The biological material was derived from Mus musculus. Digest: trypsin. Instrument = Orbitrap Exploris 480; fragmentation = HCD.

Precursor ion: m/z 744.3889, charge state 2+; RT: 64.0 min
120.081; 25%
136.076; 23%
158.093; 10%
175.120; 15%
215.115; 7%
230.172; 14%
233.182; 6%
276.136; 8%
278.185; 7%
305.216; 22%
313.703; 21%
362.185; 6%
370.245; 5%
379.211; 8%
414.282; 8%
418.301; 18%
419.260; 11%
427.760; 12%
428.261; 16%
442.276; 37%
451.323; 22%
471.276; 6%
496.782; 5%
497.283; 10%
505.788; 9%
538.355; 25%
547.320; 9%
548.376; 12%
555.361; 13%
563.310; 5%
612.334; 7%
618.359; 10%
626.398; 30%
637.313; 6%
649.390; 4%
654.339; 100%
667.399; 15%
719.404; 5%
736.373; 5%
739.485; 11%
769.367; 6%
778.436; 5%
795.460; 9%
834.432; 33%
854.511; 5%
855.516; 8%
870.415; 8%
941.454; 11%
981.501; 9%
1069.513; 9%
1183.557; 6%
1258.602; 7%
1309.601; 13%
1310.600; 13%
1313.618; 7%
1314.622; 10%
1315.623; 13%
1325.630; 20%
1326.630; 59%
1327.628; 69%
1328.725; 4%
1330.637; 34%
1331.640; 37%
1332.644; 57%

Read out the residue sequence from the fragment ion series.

For precursor m/z 744.3889 and charge 2+: neutral mass 1486.763 Da.

y ions: C-terminus first, starting mass water plus a proton (19.018):
y1 175.120: +156.102 = R
y3 379.211: +204.091 = perhaps F + G (order unknown)
y5 654.339: +275.128 = perhaps F + Q (order unknown)
y6 769.367: +115.028 = D
y7 870.415: +101.048 = T
y8 941.454: +71.039 = A
y9 1069.513: +128.059 = Q
From the end of the y ladder to the whole peptide (MH+): 418.26 = N with the terminal +304.21

b series from the N-terminal end, starting value H+ (1.007):
b1 419.260: +418.253 = N with the terminal +304.21
b2 547.320: +128.060 = Q
b3 618.359: +71.039 = A
b4 719.404: +101.045 = T
b5 834.432: +115.028 = D
b6 981.501: +147.069 = F

The complement of y 379.211 lies 128.07 from b 981.501: Q

Together the steps give (tmtpro)-NQATDFQ<204.091>R, with each open stretch written as its mass.

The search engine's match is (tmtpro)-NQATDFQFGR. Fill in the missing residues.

204.091: FG, 204.090 by calculation
Whole peptide: calculated 1486.749 Da, measured 1486.763.

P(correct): 99%
Fragment matches:
120.081 → imm F
158.093 → y1-NH3
175.120 → y1
215.115 → y2-NH3
305.216 → tag ion
362.185 → y3-NH3
379.211 → y3
419.260 → b1
547.320 → b2
618.359 → b3
637.313 → y5-NH3
654.339 → y5
719.404 → b4
769.367 → y6
834.432 → b5
870.415 → y7
941.454 → y8
981.501 → b6
1069.513 → y9
Further peaks fit a co-eluting peptide: (tmtpro)-HLAIDSSNYEQESK(tmtpro) (3+, m/z 743.73): y1 451.323, y2 538.355, b2 555.361, b3 626.398, y3 667.399, b4 739.485, y4 795.460, b5 854.511